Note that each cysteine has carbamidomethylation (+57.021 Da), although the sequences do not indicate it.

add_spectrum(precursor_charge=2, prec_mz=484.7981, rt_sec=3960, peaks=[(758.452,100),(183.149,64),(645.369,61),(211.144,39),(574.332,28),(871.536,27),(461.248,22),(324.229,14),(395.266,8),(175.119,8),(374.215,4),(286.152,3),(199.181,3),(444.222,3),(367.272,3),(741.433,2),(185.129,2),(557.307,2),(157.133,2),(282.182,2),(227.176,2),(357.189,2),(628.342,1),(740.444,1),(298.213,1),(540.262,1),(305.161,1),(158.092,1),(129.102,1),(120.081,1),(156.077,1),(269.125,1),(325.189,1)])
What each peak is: [(175.119, "y1 +R"), (374.215, "y3 +AQ"), (461.248, "y4 +S"), (574.332, "y5 +I"), (645.369, "y6 +A"), (758.452, "y7 +L"), (871.536, "y8 +L"), (211.144, "b2 +PL"), (324.229, "b3 +L"), (395.266, "b4 +A"), (158.092, "y1-NH3"), (286.152, "y2-NH3"), (357.189, "y3-NH3"), (444.222, "y4-NH3"), (557.307, "y5-NH3"), (628.342, "y6-NH3"), (740.444, "y7-H2O"), (741.433, "y7-NH3"), (183.149, "a2"), (367.272, "a4"), (157.133, "internal LA-CO"), (185.129, "internal LA"), (199.181, "internal LL-CO"), (227.176, "internal LL"), (298.213, "internal LLA")]
Possible sequences: {"PLLAISAQR": "very strong, 99%"}
Modifications: none
Theoretical neutral mass: 967.5815 Da
Explained intensity: 98%
Bond coverage: 7 of 8
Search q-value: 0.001
Neutral mass: 967.582 Da
Residues whose order the peaks leave open: A7-Q8

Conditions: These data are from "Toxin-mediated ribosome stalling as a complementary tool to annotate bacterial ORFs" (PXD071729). The sample was obtained from Mycobacterium tuberculosis H37Rv. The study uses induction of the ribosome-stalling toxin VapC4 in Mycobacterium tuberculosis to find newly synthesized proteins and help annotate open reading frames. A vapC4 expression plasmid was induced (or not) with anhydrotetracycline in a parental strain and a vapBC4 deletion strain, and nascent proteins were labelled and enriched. The digest was prepared with trypsin. Instrument of acquisition: Orbitrap Eclipse.